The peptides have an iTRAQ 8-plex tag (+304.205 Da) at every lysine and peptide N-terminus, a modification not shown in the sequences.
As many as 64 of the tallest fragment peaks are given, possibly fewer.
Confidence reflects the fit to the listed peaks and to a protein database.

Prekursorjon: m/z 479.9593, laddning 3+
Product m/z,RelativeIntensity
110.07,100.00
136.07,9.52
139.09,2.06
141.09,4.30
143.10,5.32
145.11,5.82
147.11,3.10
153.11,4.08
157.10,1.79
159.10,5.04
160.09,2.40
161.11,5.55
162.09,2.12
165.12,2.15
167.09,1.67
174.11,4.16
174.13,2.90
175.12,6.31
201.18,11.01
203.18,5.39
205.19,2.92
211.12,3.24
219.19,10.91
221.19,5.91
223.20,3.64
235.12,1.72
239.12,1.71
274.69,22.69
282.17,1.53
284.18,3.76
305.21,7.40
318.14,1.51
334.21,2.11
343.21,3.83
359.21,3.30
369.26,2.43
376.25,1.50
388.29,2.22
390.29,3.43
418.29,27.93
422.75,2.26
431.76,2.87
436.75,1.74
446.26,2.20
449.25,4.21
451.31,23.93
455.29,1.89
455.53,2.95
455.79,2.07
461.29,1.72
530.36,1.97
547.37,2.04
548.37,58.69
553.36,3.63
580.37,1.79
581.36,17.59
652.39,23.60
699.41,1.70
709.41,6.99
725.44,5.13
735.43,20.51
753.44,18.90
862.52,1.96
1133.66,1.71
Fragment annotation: y1 +K = 451.31 | y2 +P = 548.37 | y2++ = 274.69 | y3++ +H = 343.21 | b1 +L = 418.29 | b2 +Y = 581.36 | b3 +A = 652.39 | b4 +T = 753.44 | b4-H2O = 735.43 | b5-H2O++ = 436.75 | a1 = 390.29 | a2 = 553.36 | a4 = 725.44 | immonium H = 110.07 | immonium Y = 136.07 | tag ion = 305.21
Assignment: LYATHPK (confidence 99%)
Mods: only the fixed ones | Precursor mass error: -2.8 ppm | Share of listed intensity explained: 68% | Bond coverage: 6 of 6 | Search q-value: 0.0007 | Precursor neutral mass: 1436.856 Da | Order taken from the database: none

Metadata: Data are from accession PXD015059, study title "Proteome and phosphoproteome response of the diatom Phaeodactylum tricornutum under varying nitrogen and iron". The sample was prepared from Phaeodactylum tricornutum. Sample conditions: material: cells. The proteins had been digested by trypsin. The measurements were made on LTQ Orbitrap Velos.